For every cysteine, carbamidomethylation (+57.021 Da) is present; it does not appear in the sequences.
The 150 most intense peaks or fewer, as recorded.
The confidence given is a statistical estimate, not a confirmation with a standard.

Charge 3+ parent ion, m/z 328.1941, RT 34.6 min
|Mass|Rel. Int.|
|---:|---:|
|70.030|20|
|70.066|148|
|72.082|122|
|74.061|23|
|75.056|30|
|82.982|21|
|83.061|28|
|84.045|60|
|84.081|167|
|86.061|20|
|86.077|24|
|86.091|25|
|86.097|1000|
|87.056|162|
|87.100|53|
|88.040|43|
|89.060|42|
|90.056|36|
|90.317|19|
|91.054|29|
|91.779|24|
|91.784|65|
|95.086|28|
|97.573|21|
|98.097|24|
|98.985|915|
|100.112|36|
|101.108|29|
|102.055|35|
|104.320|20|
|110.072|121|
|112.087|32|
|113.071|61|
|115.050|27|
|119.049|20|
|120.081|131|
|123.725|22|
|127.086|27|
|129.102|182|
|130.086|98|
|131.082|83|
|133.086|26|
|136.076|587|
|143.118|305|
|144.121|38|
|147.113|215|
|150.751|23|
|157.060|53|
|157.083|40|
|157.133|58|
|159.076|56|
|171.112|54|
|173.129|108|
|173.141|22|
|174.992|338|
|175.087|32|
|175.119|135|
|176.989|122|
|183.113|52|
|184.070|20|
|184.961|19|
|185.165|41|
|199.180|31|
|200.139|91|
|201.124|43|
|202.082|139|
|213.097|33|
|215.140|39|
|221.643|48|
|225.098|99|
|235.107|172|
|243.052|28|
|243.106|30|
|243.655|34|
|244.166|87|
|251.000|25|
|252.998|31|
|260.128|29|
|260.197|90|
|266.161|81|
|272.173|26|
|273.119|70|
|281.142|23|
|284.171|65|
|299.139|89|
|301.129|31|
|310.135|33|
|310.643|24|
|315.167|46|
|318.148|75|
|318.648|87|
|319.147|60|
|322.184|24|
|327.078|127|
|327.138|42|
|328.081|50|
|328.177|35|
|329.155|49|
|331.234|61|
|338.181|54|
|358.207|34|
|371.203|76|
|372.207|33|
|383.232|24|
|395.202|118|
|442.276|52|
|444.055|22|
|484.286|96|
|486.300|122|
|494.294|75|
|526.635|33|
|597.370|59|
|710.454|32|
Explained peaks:
147.113  y1
74.061  y1^2
284.171  y2
371.203  y3
484.286  y4
597.370  y5
710.454  y6
159.076  b2
273.119  b3
129.102  y1-H2O
130.086  y1-NH3
266.161  y2-H2O
131.082  a2
315.167  SNL internal
338.181  LSH internal
84.081  K-NH3 immonium
86.097  L/I immonium
87.056  N immonium
101.108  K immonium
110.072  H immonium
87.100  L/I immonium M+1
372.207  y3 M+1
Call: ASNLLLSHK [99%]
Molecular formula: C43H75N13O13; Intensity explained: 30%; Backbone bonds with an ion: 7 of 8; Stretches of unproven order: A1-S2

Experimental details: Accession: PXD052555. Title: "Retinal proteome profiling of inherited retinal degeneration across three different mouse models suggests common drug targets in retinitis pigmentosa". Organism(s): Mus musculus. Recorded for this sample: material: retina; genotype: wild type; health: healthy; time: postnatal day 38; setting: dark rearing to postnatal day 28, then cyclic light rearing for 9 days; sex: female. The proteins underwent trypsin digestion. Run on Q Exactive, fragmented with HCD.